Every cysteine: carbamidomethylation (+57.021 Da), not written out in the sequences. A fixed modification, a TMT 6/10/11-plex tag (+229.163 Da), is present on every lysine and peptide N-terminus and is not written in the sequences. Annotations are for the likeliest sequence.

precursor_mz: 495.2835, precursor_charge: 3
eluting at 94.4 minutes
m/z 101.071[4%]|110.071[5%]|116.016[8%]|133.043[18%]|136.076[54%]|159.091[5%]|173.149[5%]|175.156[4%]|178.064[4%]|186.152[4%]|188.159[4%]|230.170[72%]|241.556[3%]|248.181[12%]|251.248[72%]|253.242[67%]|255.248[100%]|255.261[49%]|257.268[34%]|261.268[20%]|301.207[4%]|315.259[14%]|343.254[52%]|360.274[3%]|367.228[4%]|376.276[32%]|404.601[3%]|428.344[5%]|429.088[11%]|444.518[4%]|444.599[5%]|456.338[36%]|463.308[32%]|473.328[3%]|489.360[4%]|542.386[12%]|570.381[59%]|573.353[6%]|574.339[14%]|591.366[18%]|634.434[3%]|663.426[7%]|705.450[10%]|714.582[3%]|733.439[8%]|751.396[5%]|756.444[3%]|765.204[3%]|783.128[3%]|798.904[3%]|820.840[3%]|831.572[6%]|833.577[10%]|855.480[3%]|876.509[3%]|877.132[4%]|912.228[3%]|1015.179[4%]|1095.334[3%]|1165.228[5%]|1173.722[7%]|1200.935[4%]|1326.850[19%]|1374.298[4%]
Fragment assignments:
y1: 376.28
y2: 463.31
y3: 591.37
y4: 751.40
b1: 343.25
b2: 456.34
b3: 570.38
b4: 733.44
y3-H2O: 573.35
y3-NH3: 574.34
a1: 315.26
a2: 428.34
a3: 542.39
a4: 705.45
immonium Q: 101.07
immonium C(cam): 133.04
immonium Y: 136.08
cleaved tag: 230.17
Rank 1: LINYCQSK
Estimated probability: 99%
Modified residues: only the fixed ones
Formula: C60[13C]8H112N14[15N]2O18S
Precursor mass error: +1.1 ppm
Matched intensity: 45%
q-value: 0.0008
Stretches of unproven order: none

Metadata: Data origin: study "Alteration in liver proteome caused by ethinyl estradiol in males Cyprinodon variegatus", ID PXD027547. The biological material was derived from Cyprinodon variegatus. enzyme=trypsin. The peptides were measured on LTQ Orbitrap Elite.